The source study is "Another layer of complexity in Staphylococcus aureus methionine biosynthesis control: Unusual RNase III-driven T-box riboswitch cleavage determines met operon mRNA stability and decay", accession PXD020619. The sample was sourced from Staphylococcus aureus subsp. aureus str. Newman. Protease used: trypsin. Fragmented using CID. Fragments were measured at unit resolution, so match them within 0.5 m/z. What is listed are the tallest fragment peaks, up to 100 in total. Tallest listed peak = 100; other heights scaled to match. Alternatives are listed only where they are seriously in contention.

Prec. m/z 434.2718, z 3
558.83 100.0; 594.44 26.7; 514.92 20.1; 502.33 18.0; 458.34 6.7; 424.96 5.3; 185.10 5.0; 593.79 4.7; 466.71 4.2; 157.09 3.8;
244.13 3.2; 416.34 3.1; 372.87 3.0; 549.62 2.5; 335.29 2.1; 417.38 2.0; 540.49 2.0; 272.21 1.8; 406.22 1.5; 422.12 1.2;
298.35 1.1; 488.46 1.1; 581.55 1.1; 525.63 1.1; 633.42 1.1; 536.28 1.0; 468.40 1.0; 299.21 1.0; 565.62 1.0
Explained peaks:
| m/z | ion |
|---|---|
| 157.09 | a2 |
| 185.10 | b2 |
| 466.71 | y8²⁺ |
| 502.33 | y4 or y9²⁺ |
| 558.83 | y10²⁺ |
| 594.44 | y11²⁺ |
Rank 1: LAIAVSLMNK(+8)PK(+8)
How sure: near certain, 99%
Modified residues: a heavy SILAC label on K10 and a heavy SILAC label on K12
Formula: C46[13C]12H105N11[15N]4O15S
Monoisotopic mass: 1299.7919 Da
Mass error: +1.3 ppm
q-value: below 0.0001
Organism: Staphylococcus aureus
Precursor neutral mass: 1299.794 Da